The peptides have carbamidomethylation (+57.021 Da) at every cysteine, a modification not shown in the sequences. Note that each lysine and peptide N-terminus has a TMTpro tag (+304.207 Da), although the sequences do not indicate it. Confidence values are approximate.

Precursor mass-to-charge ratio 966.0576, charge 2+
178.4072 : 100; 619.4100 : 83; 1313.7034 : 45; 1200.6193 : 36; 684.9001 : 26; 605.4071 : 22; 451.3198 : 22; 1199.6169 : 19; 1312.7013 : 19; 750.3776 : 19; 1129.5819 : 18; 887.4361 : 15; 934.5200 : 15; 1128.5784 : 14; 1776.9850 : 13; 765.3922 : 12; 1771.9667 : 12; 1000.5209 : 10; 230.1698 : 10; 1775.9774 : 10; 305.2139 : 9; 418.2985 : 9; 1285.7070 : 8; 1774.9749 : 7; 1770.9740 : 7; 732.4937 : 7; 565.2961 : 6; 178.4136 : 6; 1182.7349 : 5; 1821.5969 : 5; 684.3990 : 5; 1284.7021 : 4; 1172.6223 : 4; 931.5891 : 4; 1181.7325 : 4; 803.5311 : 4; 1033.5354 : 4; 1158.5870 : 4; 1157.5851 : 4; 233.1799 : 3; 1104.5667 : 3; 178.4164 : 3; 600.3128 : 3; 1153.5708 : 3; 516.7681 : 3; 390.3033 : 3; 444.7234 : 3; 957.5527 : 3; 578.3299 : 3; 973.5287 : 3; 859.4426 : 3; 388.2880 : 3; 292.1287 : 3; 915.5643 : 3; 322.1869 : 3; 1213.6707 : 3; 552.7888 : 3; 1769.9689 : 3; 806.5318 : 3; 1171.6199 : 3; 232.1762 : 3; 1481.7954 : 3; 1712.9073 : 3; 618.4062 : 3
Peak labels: 451.3198 is y1; 619.4100 is y3; 732.4937 is y4; 803.5311 is y5; 931.5891 is y6; 1181.7325 is y8; 418.2985 is b1; 578.3299 is b2; 750.3776 is b4; 887.4361 is b5; 1000.5209 is b6; 1128.5784 is b7; 1199.6169 is b8; 600.3128 is b8++; 1312.7013 is b9; 390.3033 is a1; 859.4426 is a5; 1171.6199 is a8; 1284.7021 is a9; 305.2139 is cleaved tag; 1129.5819 is b7 M+1; 1182.7349 is y8 M+1
First choice: LCGDHLQAIPAK
Certainty: confident, 99%
Molecular formula: C73[13C]14H145N19[15N]4O23S
Monoisotopic mass: 1930.0955 Da
Mass error: +2.6 ppm
Bond coverage: 9 of 11
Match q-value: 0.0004
Protein: Isoform 1 of Uracil-DNA glycosylase (UNG, P13051-2)
Species: Homo sapiens
Measured neutral mass: 1930.101 Da

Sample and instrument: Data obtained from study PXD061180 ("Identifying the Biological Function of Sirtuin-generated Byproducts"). The sample is from Homo sapiens. Sample conditions: strain: HCT116; material: cell lysate; extract: soluble fraction after 48-58 °C heat gradient; multiplexed treatments: water control, O-acetyl-ADP-ribose, ADP-ribose, nicotinamide, NAD, AMP (1 mM each). The proteins were cleaved with trypsin. How were the spectra acquired? On Orbitrap Fusion Lumos, using HCD.